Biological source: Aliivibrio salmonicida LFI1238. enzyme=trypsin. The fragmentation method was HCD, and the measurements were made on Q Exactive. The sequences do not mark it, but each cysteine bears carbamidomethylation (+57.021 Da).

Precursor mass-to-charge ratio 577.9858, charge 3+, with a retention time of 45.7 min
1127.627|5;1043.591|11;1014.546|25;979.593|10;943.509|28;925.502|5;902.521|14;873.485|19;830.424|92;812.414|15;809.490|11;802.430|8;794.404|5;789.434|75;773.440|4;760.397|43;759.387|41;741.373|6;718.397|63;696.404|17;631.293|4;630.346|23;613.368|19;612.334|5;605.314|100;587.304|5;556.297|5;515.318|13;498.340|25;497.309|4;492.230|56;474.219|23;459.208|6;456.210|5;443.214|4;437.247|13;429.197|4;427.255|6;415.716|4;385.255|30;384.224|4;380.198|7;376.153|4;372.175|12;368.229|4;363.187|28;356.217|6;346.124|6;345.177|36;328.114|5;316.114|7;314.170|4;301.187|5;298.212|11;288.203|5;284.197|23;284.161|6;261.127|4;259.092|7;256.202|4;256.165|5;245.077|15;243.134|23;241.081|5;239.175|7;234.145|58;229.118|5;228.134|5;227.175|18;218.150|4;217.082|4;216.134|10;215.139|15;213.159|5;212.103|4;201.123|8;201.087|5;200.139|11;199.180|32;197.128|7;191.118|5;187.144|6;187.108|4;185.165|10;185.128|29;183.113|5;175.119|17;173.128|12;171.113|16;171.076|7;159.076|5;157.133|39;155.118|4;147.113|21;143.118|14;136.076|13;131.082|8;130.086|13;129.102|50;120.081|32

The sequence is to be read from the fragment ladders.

Taking the precursor at m/z 577.9858 with its charge of 3+, we get a neutral mass of 1730.936 Da.

The y series is read from the C-terminus and starts from water plus a proton (19.018):
y1 147.113: +128.095 = K
y2 234.145: +87.032 = S
y3 363.187: +129.042 = E
y4 492.230: +129.043 = E
y5 605.314: +113.084 = L/I
y6 718.397: +113.083 = L/I
y7 789.434: +71.037 = A
y8 902.521: +113.087 = L/I
Step from the last y ion to MH+: 829.42 = residues not identified by this step

Beginning at a proton (1.007), read the b ions from the N-terminus:
b2 200.139: +199.132 = perhaps A + K (order unknown)
b3 301.187: +101.048 = T
b5 515.318: +214.131 = perhaps L/I + T (order unknown)
b6 630.346: +115.028 = D
b7 759.387: +129.041 = E
b8 830.424: +71.037 = A
b9 943.509: +113.085 = L/I
b10 1014.546: +71.037 = A
b11 1127.627: +113.081 = L/I

So far the sequence reads [199.132 Da]T[214.131 Da]DEALALLEESK, with masses in place of the unread parts. L is written for L/I.

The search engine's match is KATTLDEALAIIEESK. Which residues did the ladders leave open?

KA weighs 199.132, for the gap of 199.132.
TL weighs 214.132, for the gap of 214.131.
Its calculated mass is 1730.930 Da, and the precursor gives 1730.936.

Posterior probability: 99%
Annotation: 605.314 = y_5; 830.424 = b_8; 789.434 = y_7; 718.397 = y_6; 234.145 = y_2; 492.230 = y_4; 129.102 = y_1-H2O; 759.387 = b_7; 157.133 = int AL-CO; 345.177 = y_3-H2O; 199.180 = int II-CO; 185.128 = int AL; 943.509 = b_9; 363.187 = y_3; 1014.546 = b_10; 630.346 = b_6; 243.134 = int IE; 474.219 = y_4-H2O; 147.113 = y_1; 227.175 = int II; 245.077 = int DE; 215.139 = int TL; 812.414 = b_8-H2O; 902.521 = y_8; 515.318 = b_5; 130.086 = y_1-NH3; 372.175 = int IEE; 200.139 = b_2; 298.212 = int LAI; 216.134 = y_2-H2O; 201.123 = int LD-CO; 802.430 = y_15++; 316.114 = int DEA; 259.092 = int EE; 197.128 = int TL-H2O; 380.198 = b_7++; 741.373 = b_7-H2O; 459.208 = int TLDE; 427.255 = int AIIE; 284.161 = b_3-NH3; 346.124 = int EES; 356.217 = int IIE; 187.144 = int TL-CO; 229.118 = int LD; 256.165 = int ALA; 328.114 = int EES-H2O; 301.187 = b_3; 587.304 = y_5-H2O; 183.113 = b_2-NH3; 1127.627 = b_11; 201.087 = int EA; 925.502 = b_9-H2O; 612.334 = b_6-H2O; 241.081 = int EE-H2O; 217.082 = int ES; 429.197 = int LDEA; 415.716 = b_8++; 497.309 = b_5-H2O; 384.224 = b_4-H2O; 314.170 = int EAL
Probable second peptide in the scan: IGLLM[Oxidation]DIPLR [z=2] - 171.113 = b_2; 175.119 = y_1; 284.197 = b_3; 288.203 = y_2; 385.255 = y_3; 498.340 = y_4; 613.368 = y_5; 760.397 = y_6; 873.485 = y_7; 1043.591 = y_9